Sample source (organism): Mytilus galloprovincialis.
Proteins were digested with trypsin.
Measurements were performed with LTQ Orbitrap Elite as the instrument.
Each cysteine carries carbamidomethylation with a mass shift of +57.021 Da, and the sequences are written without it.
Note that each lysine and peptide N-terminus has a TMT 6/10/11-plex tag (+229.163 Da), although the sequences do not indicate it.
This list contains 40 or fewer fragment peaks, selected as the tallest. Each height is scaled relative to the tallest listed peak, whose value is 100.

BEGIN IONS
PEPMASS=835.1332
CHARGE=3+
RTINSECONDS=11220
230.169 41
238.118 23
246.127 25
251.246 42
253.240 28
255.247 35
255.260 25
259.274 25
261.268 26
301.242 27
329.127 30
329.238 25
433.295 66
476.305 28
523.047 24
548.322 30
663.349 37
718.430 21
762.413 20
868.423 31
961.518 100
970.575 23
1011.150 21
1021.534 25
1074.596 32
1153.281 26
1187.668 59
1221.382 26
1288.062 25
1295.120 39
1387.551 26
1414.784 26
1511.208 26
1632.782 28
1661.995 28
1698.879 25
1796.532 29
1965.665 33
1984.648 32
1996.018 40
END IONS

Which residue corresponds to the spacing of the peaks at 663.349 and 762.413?
Difference 99.064, in line with valine (V) (residue mass 99.068).

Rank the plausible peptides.
1. VFLENEIIPACIIVDN(deam)GK (confident)

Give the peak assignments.
433.295 -> y2 | 548.322 -> y3 | 663.349 -> y4 | 762.413 -> y5 | 329.238 -> b1 | 476.305 -> b2 | 718.430 -> b4 | 961.518 -> b6 | 1074.596 -> b7 | 970.575 -> y7-H2O | 301.242 -> a1 | 329.127 -> int. PAC | 230.169 -> tag ion

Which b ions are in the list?
b1, b2, b4, b6 and b7.

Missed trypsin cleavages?
No missed sites.